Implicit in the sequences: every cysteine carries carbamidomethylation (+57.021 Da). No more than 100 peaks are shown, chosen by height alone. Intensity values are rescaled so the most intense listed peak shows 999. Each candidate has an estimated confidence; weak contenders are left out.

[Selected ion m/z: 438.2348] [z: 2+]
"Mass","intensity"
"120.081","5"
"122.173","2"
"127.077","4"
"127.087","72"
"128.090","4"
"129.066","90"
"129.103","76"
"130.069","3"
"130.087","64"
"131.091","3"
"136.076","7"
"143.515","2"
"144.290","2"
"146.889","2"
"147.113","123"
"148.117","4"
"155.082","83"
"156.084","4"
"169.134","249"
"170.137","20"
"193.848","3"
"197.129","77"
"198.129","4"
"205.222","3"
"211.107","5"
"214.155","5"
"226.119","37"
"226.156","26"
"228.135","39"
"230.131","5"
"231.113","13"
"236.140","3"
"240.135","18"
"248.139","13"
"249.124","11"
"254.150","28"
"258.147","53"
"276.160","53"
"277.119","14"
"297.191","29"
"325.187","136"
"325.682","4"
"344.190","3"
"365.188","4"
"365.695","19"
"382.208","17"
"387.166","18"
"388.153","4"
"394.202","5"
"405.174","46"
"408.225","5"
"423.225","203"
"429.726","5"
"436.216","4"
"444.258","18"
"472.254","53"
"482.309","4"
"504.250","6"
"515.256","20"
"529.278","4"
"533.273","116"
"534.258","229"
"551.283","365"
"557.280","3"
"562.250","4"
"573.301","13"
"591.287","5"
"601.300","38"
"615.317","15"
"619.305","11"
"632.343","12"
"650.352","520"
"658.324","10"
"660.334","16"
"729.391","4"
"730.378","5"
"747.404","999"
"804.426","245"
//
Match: AGPVQFEK (very high)
Mods: none; Theoretical neutral mass: 874.4549 Da; Observed mass: 874.455 Da; Order not shown by the fragments: F6-E7
Marked peaks: imm. F = 120.081, int(GP-CO) = 127.087, int(GP-CO) 13C = 128.090, b2 = 129.066, y1-H2O = 129.103, b2 13C = 130.069, y1-NH3 = 130.087, y1-NH3 13C = 131.091, y1 = 147.113, y1 13C = 148.117, int(GP) = 155.082, int(GP) 13C = 156.084, int(PV-CO) = 169.134, int(PV-CO) 13C = 170.137, int(PV) = 197.129, b3 = 226.119, int(VQ) = 228.135, int(FE-CO) = 249.124, int(GPV) = 254.150, y2-H2O = 258.147, int(FE) = 277.119, a4 = 297.191, b4 = 325.187, y5²⁺ = 325.682, y6-NH3²⁺ = 365.695, int(GPVQ) = 382.208, y7-NH3²⁺ = 394.202, y3 = 423.225, precursor-NH3²⁺ = 429.726, b5-NH3 = 436.216, int(PVQF) = 472.254, int(VQFE) = 504.250, y4-H2O = 533.273, y4-NH3 = 534.258, y4 = 551.283, int(PVQFE) = 601.300, y5-H2O = 632.343, y5 = 650.352, y6-H2O = 729.391, y6-NH3 = 730.378, y6 = 747.404, y7 = 804.426

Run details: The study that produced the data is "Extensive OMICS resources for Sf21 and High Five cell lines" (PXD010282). Species listed for the study: Spodoptera frugiperda and Trichoplusia ni. The sample: strain: High Five; material: cells; extract: tryptic peptides, high pH reversed-phase prefractionated; method: MaxQuant Andromeda peak list, HCD FTMS. The digesting enzyme was trypsin. The peak lists were processed by MaxQuant, which moves fragments of known charge to their 1+ m/z.